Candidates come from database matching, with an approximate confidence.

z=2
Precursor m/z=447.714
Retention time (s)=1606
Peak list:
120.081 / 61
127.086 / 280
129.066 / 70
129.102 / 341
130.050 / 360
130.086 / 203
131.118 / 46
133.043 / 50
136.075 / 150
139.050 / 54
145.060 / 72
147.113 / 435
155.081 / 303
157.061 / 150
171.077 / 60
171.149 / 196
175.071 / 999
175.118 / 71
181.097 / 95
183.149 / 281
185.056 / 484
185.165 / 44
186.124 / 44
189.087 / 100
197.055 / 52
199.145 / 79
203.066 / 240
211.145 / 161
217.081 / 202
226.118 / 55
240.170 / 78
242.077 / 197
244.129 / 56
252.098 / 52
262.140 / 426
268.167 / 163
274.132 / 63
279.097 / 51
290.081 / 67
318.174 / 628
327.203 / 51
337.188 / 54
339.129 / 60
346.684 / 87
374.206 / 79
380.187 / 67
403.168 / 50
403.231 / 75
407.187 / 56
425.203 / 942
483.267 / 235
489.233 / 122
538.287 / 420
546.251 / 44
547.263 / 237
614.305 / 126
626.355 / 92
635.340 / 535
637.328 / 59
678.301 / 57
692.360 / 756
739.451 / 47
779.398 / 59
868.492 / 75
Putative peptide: DSGPIYDK
Probability correct: 99%
PTMs: none
Chemical formula: C39H59N9O15
Calculated monoisotopic mass: 893.4131 Da
Explained intensity: 72%
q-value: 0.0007
Source protein: Thrombospondin-1 (THBS1, P07996)
Position in protein: 1134-1141
Protein's organism: Homo sapiens
Interpreted peaks:
127.086 → internal GP-CO
129.102 → y1-H2O
130.086 → y1-NH3
136.075 → imm Y
145.060 → internal SG
147.113 → y1
155.081 → internal GP
175.071 → a2
183.149 → internal PI-CO
185.056 → b2-H2O
203.066 → b2
211.145 → internal PI
242.077 → b3-H2O
244.129 → y2-H2O
262.140 → y2
268.167 → internal GPI
279.097 → internal YD
318.174 → y5++
339.129 → b4-H2O
346.684 → y6++
374.206 → internal PIY
425.203 → y3
489.233 → internal PIYD
538.287 → y4
635.340 → y5
692.360 → y6
779.398 → y7

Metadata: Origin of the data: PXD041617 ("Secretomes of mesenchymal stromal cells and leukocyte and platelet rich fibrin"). Sample origin: Homo sapiens. Experimental condition: material: L-PRF conditioned medium; extract: conditioned medium, 3 kDa ultrafiltration. Enzyme used for proteolysis: trypsin. MS instrument: LTQ Orbitrap Elite | fragmentation: HCD.